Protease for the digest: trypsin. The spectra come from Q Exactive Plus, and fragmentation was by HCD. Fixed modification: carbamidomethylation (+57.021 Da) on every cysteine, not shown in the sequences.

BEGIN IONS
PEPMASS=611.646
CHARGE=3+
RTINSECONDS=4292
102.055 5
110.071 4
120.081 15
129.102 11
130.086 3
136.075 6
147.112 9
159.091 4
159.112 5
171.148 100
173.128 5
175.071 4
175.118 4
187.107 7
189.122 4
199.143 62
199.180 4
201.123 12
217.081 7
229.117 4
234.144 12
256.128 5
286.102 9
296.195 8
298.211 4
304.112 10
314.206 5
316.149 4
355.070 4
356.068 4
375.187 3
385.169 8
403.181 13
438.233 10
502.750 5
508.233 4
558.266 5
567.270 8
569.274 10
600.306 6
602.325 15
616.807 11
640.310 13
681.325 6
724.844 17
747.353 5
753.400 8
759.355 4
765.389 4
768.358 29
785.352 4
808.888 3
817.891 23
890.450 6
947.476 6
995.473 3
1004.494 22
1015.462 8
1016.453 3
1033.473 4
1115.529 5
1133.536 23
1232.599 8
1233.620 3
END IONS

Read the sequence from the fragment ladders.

In neutral form, the 3+ precursor at m/z 611.646 has a mass of 1831.916 Da.

With water plus a proton (19.018) as the starting point, the y ladder from the C-terminus reads:
y1 147.112: +128.094 = K
y2 234.144: +87.032 = S
y4 438.233: +204.089 = a gap (could be F + G, in either order)
y5 569.274: +131.041 = M
y6 640.310: +71.036 = A
y7 753.400: +113.090 = L/I
y8 890.450: +137.050 = H
y9 947.476: +57.026 = G
y10 1004.494: +57.018 = G
y11 1133.536: +129.042 = E
y12 1232.599: +99.063 = V
Subtracting the last y ion from MH+: 600.32 = unidentified residues

b series (read from the N-terminus; start 1.007, a proton):
b2 199.143: +198.136 = perhaps V + V
b3 298.211: +99.068 = V

Given the precursor mass, the b ion at 298.211 and the y ion at 1232.599 break bonds that are 303.12 apart: a gap (could be M(+15.99) + R, in either order)

The steps fix <gap 198.136>V<gap 303.12>VEGGHLAM<gap 204.089>SK, where a mass stands for residues that they leave open. Read L as L or I.

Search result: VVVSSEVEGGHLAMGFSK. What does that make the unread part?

VV accounts for the 198.136 gap (calc. 198.137).
SSE accounts for the 303.12 gap (calc. 303.107).
GF accounts for the 204.089 gap (calc. 204.090).
Its calculated mass is 1831.914 Da, and the precursor gives 1831.916.

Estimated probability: 99%
Fragment matches: 102.055 = imm E, 110.071 = imm H, 120.081 = imm F, 129.102 = y(1)-H2O, 130.086 = y(1)-NH3, 147.112 = y(1), 159.112 = int. VS-CO, 171.148 = a(2), 175.071 = int. SS, 187.107 = int. VS, 199.143 = b(2), 201.123 = int. EV-CO, 217.081 = int. SE, 229.117 = int. EV, 234.144 = y(2), 286.102 = int. SSE-H2O, 298.211 = b(3), 304.112 = int. SSE, 316.149 = int. SEV, 403.181 = int. VSSE, 438.233 = y(4), 502.750 = y(10)++, 558.266 = y(11)-H2O++, 567.270 = y(11)++, 569.274 = y(5), 616.807 = y(12)++, 640.310 = y(6), 681.325 = y(13)++, 724.844 = y(14)++, 753.400 = y(7), 759.355 = y(15)-H2O++, 768.358 = y(15)++, 808.888 = y(16)-H2O++, 817.891 = y(16)++, 890.450 = y(8), 947.476 = y(9), 1004.494 = y(10), 1115.529 = y(11)-H2O, 1133.536 = y(11), 1232.599 = y(12)